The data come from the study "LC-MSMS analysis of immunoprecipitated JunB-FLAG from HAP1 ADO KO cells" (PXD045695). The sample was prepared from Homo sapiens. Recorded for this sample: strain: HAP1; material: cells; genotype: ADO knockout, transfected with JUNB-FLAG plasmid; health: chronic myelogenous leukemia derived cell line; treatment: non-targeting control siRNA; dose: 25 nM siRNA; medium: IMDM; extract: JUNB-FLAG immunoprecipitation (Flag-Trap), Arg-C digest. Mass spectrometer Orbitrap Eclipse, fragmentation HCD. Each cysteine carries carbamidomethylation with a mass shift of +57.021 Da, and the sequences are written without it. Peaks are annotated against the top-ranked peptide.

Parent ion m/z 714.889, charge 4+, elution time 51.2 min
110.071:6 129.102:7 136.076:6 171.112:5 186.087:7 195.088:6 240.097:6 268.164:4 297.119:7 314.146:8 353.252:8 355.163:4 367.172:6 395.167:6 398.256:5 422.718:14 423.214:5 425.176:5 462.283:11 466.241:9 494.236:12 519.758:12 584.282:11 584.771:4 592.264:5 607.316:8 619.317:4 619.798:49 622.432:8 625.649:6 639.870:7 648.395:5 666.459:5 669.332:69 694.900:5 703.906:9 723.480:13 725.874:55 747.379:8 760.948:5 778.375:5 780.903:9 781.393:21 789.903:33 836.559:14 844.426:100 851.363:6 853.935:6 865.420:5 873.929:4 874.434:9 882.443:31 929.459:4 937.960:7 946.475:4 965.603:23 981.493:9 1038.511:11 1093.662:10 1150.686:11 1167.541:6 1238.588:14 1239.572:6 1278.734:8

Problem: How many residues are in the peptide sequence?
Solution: Peptide length = 28 residues.

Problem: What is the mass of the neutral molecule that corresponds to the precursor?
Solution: Evaluating 4 × (m/z − 1.00728) gives 2855.527 Da.

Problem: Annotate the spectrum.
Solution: 619.317 = y6 | 747.379 = y8 +GA | 844.426 = y9 +P | 422.718 = y9 2+ | 981.493 = y10 +H | 1038.511 = y11 +G | 519.758 = y11 2+ | 1167.541 = y12 +E | 584.282 = y12 2+ | 1238.588 = y13 +A | 619.798 = y13 2+ | 669.332 = y14 2+ +V | 725.874 = y15 2+ +L | 789.903 = y16 2+ +Q | 853.935 = y17 2+ +Q | 882.443 = y18 2+ +G | 946.475 = y19 2+ +Q | 171.112 = b2 +LG | 268.164 = b3 +P | 622.432 = b6 +LKL | 723.480 = b7 +T | 836.559 = b8 +L | 965.603 = b9 +E | 1093.662 = b10 +Q | 1150.686 = b11 +G | 1278.734 = b12 +Q | 639.870 = b12 2+ | 703.906 = b13 2+ +Q | 780.903 = y16-H2O 2+ | 781.393 = y16-NH3 2+ | 873.929 = y18-NH3 2+ | 937.960 = y19-NH3 2+ | 694.900 = b13-H2O 2+ | 186.087 = internal QG | 195.088 = internal GH | 314.146 = internal QGQ | 395.167 = internal AEGH | 666.459 = internal PLKLTL | 110.071 = immonium H | 874.434 = y18-NH3 2+ isotope

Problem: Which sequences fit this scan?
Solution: LGPLKLTLEQGQQLVAEGHPGASQASAR (99%)

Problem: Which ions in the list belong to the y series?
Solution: y6, y8, y9, y10, y11, y12, y13, y14, y15, y16, y17, y18 and y19.

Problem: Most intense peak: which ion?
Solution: The signal at m/z 844.426 corresponds to y9, namely the last 9 residues (PGASQASAR), charge 1+.

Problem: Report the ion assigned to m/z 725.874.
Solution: m/z: 725.874 | Ion: y15 2+ | Description: the last 15 residues (LVAEGHPGASQASAR), charge 2+

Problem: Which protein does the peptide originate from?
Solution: Spectrin beta chain, non-erythrocytic 2 (SPTBN2, O15020), residues 694 to 721.